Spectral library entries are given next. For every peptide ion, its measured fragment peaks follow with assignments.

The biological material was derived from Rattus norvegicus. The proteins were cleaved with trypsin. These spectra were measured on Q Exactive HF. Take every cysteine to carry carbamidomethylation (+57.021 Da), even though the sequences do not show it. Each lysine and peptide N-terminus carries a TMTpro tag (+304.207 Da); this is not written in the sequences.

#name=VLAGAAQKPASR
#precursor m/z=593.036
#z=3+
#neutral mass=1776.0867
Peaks
110.0712; 3 | 175.1189; 7 = y1
230.1701; 5 | 233.1802; 2
305.2143; 6 = cleaved tag | 323.2258; 3
355.0700; 1 | 376.2879; 4 = a1
388.2880; 3 | 404.2829; 9 = b1
413.2140; 3 = y4-NH3 | 430.2408; 9 = y4
451.3197; 2 | 517.3665; 5 = b2
588.4037; 3 = b3 | 645.4258; 4 = b4
698.3311; 2 | 716.4625; 5 = b5
862.5428; 3 = y5 | 915.5598; 2 = b7
932.5874; 2 | 990.6014; 2 = y6
1028.5446; 1 | 1033.5767; 3
1061.6395; 4 = y7 | 1100.5967; 2
1105.6161; 3 | 1132.6753; 3 = y8
1189.6973; 12 = y9 | 1191.7393; 2
1212.6805; 4 | 1217.6981; 8
1260.7340; 15 = y10 | 1312.7494; 2
1317.7654; 2 | 1319.8665; 2 = a8
1347.8606; 8 = b8 | 1373.8184; 23 = y11
1383.7841; 3 | 1391.8094; 5
1437.7955; 3 | 1443.8174; 2
1454.8226; 7 | 1456.8195; 22
1460.8424; 3 | 1462.8423; 11
1464.8497; 7 | 1466.8588; 20
1468.8564; 9 | 1472.8849; 5
1484.8175; 6 | 1490.8350; 2
1494.8521; 6 | 1544.9222; 2
1547.9309; 5 | 1573.9926; 3
1598.9323; 4 | 1603.9489; 7
1615.9547; 53 | 1620.9708; 100
1644.9546; 3 | 1647.9622; 7
1759.0865; 2 | 1777.0924; 100 = p
P(correct): 0.99